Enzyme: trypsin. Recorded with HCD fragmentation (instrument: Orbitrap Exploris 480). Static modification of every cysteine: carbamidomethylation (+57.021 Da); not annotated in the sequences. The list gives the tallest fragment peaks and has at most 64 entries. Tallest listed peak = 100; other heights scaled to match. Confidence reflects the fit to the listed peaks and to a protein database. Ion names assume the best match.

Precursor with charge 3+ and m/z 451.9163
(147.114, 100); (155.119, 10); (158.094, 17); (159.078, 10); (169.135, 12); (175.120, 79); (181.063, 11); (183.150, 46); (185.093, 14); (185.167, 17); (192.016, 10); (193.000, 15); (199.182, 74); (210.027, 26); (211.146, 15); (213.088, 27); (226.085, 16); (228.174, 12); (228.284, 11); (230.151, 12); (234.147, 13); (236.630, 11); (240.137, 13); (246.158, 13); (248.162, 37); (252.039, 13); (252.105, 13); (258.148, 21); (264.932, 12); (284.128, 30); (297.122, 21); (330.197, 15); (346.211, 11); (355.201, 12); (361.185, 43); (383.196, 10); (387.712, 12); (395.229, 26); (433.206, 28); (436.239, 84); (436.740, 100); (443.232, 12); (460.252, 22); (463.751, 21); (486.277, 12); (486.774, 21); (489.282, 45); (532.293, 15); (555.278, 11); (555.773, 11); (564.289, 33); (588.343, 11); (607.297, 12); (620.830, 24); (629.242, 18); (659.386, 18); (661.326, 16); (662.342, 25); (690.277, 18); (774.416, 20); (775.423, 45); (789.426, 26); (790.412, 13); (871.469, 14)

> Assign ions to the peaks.
147.114  y1
248.162  y2
395.229  y3
532.293  y4
661.326  y5
789.426  y6
463.751  y7^2
564.289  y9^2
620.830  y10^2
230.151  y2-H2O
555.278  y9-H2O^2
555.773  y9-NH3^2
199.182  a2

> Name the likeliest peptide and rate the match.
ILSNHKEHFTK
Estimated confidence: 99%

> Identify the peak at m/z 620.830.
At m/z 620.830: y10^2, corresponding to the last 10 residues (LSNHKEHFTK), charge 2+.

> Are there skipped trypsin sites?
No cut occurred after K6, so the count is 1.

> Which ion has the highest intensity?
Peak m/z 147.114 -> y1: the last residue (K), charge 1+.

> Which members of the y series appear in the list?
y1, y2, y3, y4, y5, y6, y7, y9 and y10.